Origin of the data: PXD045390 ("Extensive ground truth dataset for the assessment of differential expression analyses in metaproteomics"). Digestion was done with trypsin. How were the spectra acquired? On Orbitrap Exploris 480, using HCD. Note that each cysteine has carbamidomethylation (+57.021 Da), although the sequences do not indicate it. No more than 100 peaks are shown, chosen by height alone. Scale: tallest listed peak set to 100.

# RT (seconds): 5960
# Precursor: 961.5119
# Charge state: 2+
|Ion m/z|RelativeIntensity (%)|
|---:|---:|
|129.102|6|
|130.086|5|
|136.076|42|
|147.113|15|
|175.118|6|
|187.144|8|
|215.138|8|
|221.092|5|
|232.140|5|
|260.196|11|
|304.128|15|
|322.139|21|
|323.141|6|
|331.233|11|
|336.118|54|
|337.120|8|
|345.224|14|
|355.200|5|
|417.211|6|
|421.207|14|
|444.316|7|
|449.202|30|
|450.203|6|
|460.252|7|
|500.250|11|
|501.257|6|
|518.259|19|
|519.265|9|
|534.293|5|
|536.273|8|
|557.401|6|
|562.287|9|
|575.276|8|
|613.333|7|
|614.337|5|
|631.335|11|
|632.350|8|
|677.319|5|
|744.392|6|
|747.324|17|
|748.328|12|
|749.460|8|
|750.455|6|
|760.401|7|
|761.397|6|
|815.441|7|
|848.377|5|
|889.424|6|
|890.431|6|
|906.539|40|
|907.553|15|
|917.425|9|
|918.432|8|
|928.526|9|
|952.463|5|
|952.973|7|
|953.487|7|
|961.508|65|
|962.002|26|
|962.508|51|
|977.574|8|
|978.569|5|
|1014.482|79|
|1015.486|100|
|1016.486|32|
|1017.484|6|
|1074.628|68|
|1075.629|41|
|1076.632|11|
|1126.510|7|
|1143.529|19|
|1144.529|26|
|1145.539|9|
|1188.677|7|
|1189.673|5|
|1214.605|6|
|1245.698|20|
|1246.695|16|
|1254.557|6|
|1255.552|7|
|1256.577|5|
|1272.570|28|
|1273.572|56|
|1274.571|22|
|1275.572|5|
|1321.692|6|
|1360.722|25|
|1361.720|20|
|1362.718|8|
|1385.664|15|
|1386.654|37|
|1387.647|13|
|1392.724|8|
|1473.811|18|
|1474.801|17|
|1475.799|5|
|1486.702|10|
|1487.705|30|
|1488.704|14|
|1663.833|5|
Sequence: GDYILDGNPAPHDILAIK
Reliability: 0.90
Next best: none found
PTMs: none | Elemental formula: C87H136N22O27 | Mass error: +7.7 ppm | Order not fixed by the main ion series: G1-Y3, P11-D13
Annotated peaks: 1074.63 y10, 961.51 parent^2, 336.12 b3, 962.51 parent^2 M+2, 136.08 Y immonium, 1075.63 y10 M+1, 906.54 y8, 449.20 b4, 962.00 parent^2 M+1, 1360.72 y13, 1361.72 y13 M+1, 1245.70 y12, 1473.81 y14, 1246.70 y12 M+1, 147.11 y1, 421.21 a4, 260.20 y2, 1076.63 y10 M+2, 331.23 y3, 562.29 b5, 337.12 b3 M+1, 1362.72 y13 M+2, 977.57 y9, 444.32 y4, 952.97 parent-NH3^2, 1188.68 y11, 557.40 y5, 450.20 b4 M+1, 129.10 y1-H2O, 677.32 b6, 848.38 b8, 978.57 y9 M+1, 1189.67 y11 M+1, 130.09 y1-NH3, 534.29 a5
Further peaks fit a co-eluting peptide: YGTLTIEEPGIGDDDIGR (2+), giving 175.12 y1, 221.09 b2, 232.14 y2, 322.14 b3, 345.22 y3, 460.25 y4, 536.27 b5, 575.28 y5, 747.32 y7, 1014.48 y10, 1143.53 y11, 1272.57 y12, 1486.70 y14